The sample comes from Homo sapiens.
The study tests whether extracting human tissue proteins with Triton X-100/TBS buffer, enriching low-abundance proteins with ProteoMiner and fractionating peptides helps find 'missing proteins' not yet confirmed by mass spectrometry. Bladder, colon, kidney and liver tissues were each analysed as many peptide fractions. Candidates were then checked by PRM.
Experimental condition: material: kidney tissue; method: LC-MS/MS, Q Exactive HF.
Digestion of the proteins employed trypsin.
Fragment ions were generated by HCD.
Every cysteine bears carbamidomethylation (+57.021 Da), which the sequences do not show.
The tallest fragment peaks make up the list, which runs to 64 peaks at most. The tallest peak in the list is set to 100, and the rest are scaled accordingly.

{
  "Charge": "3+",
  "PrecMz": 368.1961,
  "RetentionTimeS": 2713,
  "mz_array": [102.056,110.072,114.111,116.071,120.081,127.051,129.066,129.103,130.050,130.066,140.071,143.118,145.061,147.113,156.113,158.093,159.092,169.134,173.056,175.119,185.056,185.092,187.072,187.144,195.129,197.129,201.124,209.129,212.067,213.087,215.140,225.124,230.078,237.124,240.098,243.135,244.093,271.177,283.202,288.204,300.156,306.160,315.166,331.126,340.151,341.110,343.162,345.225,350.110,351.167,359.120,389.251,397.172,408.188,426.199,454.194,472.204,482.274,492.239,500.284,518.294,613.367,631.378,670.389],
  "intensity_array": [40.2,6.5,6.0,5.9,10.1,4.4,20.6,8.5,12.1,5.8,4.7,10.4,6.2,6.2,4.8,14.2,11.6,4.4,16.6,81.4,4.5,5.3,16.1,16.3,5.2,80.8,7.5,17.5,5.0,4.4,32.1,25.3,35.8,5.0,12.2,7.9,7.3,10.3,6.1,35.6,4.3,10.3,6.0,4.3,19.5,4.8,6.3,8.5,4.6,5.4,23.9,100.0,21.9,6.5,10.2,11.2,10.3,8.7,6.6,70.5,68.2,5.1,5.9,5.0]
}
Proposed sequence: EIDGGLETLR (confident, 99%)
Modifications: none; Theoretical neutral mass: 1101.5666 Da; Error: -0.1 ppm; Explained intensity: 61%; Bonds covered: 6 of 9; Protein: Electron transfer flavoprotein subunit beta (ETFB, P38117); Residues: 165-174
Peak labels: y1+ 175.12, y2+ 288.20, y3+ 389.25, y3++ 195.13, y4+ 518.29, y5+ 631.38, b2+ 243.14, b5+ 472.20, y1-NH3+ 158.09, y2-NH3+ 271.18, y4-H2O+ 500.28, y5-H2O+ 613.37, y6-H2O+ 670.39, b2-H2O+ 225.12, b3-H2O+ 340.15, b4-H2O+ 397.17, b5-H2O+ 454.19, a1+ 102.06, a2+ 215.14, internal-DG-CO 145.06, internal-DG 173.06, internal-DGG 230.08, internal-GLE 300.16, internal-IDGG 343.16